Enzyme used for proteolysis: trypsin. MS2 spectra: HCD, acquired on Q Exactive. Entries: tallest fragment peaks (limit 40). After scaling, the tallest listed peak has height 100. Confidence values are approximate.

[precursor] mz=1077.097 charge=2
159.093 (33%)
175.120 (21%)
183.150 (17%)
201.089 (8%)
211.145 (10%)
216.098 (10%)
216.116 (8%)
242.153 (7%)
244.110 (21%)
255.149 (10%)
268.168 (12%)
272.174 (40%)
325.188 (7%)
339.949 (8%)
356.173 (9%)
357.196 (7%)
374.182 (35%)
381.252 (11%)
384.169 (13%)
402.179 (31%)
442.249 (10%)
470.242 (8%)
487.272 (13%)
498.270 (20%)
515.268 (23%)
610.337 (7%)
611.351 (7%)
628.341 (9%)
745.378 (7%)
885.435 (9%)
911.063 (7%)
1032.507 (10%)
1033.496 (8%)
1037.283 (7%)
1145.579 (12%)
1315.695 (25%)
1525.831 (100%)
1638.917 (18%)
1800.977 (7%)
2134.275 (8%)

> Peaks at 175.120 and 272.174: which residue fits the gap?
Peak-to-peak difference 97.054; matches proline (P), residue mass 97.053.

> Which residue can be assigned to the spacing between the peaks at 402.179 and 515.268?
Between the peaks lies a gap of 113.089, matching leucine or isoleucine (L/I), for which the residue mass is 113.084.

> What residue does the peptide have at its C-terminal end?
Arginine, R.

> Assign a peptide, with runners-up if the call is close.
SAGWIIPIGLLFC[Carbamidomethyl]NLPEPR
Confidence: 99%

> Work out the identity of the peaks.
y13 1525.831 | y2 272.174 | a4 374.182 | immonium W 159.093 | b4 402.179 | y11 1315.695 | b5 515.268 | internal GW 244.110 | y1 175.120 | y4 498.270 | y14 1638.917 | internal IP-CO 183.150 | b4-H2O 384.169 | a5 487.272 | y9 1145.579 | internal PIG 268.168 | internal IPIG 381.252 | internal IP 211.145 | b3 216.098 | y8 1032.507 | y2-NH3 255.149 | b6 628.341 | y7 885.435 | internal GW-CO 216.116 | y5 611.351 | b6-H2O 610.337 | internal GWI 357.196 | internal NLP 325.188

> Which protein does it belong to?
Serotransferrin (Tf, P12346, Rattus norvegicus), residues 144 to 162 (other genes whose proteins hold it: 1).

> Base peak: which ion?
The ion y13 gives the peak at m/z 1525.831; it corresponds to the last 13 residues (PIGLLFCNLPEPR), charge 1+.

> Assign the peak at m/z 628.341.
The annotation at m/z 628.341 is b6, which stands for the first 6 residues (SAGWII), charge 1+.